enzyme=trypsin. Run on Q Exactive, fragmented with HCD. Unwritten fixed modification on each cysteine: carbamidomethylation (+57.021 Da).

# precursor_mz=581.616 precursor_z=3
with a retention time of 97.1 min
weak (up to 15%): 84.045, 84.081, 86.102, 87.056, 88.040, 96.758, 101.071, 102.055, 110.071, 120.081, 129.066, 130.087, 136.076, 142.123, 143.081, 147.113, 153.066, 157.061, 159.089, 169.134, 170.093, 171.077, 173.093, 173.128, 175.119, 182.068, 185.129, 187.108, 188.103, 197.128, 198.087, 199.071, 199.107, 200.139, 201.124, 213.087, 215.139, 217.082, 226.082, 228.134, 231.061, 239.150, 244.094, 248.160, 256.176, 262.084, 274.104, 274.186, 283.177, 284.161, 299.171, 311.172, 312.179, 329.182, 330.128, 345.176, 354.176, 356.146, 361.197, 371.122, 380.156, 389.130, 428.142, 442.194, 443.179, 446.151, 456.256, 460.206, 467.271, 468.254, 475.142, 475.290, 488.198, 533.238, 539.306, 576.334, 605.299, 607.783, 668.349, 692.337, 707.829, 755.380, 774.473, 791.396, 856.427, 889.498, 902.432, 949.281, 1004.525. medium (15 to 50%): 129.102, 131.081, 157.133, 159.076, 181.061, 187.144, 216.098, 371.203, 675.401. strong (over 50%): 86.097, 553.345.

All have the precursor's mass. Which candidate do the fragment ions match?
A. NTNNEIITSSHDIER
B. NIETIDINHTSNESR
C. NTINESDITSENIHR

It's C: NTINESDITSENIHR. b and y ions matched: 2 for A, 2 for B and 9 for C.

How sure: 0.99
Fragment assignments: imm. L/I at 86.097, b2 at 216.098, y1 at 175.119, a2 at 188.103, a1 at 87.056, y7 at 856.427, y6 at 755.380, b2-H2O at 198.087, imm. H at 110.071, imm. D at 88.040, imm. E-H2O at 84.045, y2 at 312.179, b3-H2O at 311.172, b2-NH3 at 199.071, imm. E at 102.055, b3 at 329.182, y5 at 668.349, y4 at 539.306, int. NESD at 446.151, y12++ at 707.829
Likely also present: SADDVVTINTK, charge 2, m/z 581.80; its peaks: y1 at 147.113, b2 at 159.076, y2 at 248.160, b3 at 274.104, b4 at 389.130, y4 at 475.290, b5 at 488.198, y5 at 576.334, y6 at 675.401, y7 at 774.473, y8 at 889.498, y9 at 1004.525